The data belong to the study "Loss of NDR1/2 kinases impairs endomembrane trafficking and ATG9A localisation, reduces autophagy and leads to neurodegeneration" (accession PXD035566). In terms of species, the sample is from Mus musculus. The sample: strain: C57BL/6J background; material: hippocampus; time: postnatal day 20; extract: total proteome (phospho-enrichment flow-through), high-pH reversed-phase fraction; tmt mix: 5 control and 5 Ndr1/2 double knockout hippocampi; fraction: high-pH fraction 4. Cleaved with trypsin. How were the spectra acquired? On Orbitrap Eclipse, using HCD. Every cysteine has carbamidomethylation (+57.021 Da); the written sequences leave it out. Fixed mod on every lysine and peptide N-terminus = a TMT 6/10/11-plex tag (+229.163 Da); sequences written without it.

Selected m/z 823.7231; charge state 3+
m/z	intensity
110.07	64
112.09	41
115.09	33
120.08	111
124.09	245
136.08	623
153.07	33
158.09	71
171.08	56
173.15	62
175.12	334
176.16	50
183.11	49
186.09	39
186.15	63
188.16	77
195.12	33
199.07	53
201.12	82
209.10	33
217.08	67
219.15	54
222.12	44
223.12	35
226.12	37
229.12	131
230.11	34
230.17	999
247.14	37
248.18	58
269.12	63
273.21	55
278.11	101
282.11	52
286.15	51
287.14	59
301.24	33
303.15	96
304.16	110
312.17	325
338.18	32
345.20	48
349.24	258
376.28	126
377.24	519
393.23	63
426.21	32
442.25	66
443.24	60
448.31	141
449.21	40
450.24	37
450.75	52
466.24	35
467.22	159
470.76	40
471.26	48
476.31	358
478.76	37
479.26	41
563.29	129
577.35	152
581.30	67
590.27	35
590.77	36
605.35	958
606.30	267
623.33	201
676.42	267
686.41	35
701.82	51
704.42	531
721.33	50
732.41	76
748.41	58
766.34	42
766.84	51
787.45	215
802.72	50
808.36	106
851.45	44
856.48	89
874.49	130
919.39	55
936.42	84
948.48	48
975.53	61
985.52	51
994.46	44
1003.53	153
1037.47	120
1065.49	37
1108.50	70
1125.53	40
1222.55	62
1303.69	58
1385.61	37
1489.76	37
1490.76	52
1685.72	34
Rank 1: FVEVM[+15.9949]SEYNATQSDYRER
Estimated confidence: almost certain
Other candidates: none
Modified residues: oxidation on M5; Formula: C103[13C]4H162N27[15N]O37S; Precursor mass error: -0.3 ppm; Bond coverage: 11 of 17; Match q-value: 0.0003; Protein: Syntaxin-1A (Stx1a, O35526); Protein's organism: Mus musculus; Precursor neutral mass: 2468.147 Da
Explained peaks: 112.09 = imm R-NH3, 120.08 = imm F, 136.08 = imm Y, 158.09 = y1-NH3, 175.12 = y1, 186.09 = internal NA, 199.07 = internal SE-H2O, 201.12 = internal VE-CO, 217.08 = internal SE, 222.12 = y3-NH3++, 229.12 = internal VE, 230.11 = internal TQ, 230.17 = cleaved tag, 278.11 = internal YN, 286.15 = y2-H2O, 287.14 = y2-NH3, 304.16 = y2, 312.17 = y4++, 349.24 = a1, 377.24 = b1, 443.24 = y3-NH3, 448.31 = a2, 449.21 = internal YRE, 476.31 = b2, 577.35 = a3, 605.35 = b3, 606.30 = y4-NH3, 623.33 = y4, 676.42 = a4, 686.41 = b4-H2O, 701.82 = y11++, 704.42 = b4, 721.33 = y5-NH3, 766.34 = y12++, 766.84 = y12++ M+1, 787.45 = b5-CH4SO, 808.36 = y6-NH3, 851.45 = b5, 874.49 = b6-CH4SO, 936.42 = y7-NH3, 1003.53 = b7-CH4SO, 1037.47 = y8-NH3, 1108.50 = y9-NH3, 1125.53 = y9, 1222.55 = y10-NH3, 1385.61 = y11-NH3